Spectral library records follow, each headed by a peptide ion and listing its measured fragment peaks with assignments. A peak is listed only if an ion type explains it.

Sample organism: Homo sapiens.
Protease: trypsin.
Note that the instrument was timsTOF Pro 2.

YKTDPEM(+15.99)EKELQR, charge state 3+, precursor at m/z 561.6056
374.136	11	int PEM(+15.99)
393.216	45	b3
416.256	44	y3
545.303	114	y4
673.397	106	y5
802.437	100	y6
885.477	93	y7-CH4SO
931.461	12	y7-H2O
949.467	100	y7
1014.520	29	y8-CH4SO
1078.516	28	y8
1111.566	351	y9-CH4SO
1175.566	999	y9
1290.594	201	y10
1373.632	135	y11-H2O
1391.642	893	y11
1455.745	53	y12-CH4SO
1501.736	37	y12-H2O
1502.708	35	y12-NH3
1519.734	164	y12
1682.794	713	precursor
ID confidence: secure

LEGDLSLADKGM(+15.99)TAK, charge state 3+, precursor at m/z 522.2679
333.160	41	int KGM(+15.99)
375.177	71	y7-NH3^2
415.180	44	b4
419.204	44	y8^2
575.810	63	y11^2
587.352	204	y6-CH4SO
633.334	78	y12^2
651.343	317	y6
766.377	233	y7
837.409	570	y8
886.494	155	y9-CH4SO
950.490	67	y9
1037.524	95	y10
1258.654	247	y13-CH4SO
1322.656	999	y13
1451.683	481	y14
ID confidence: secure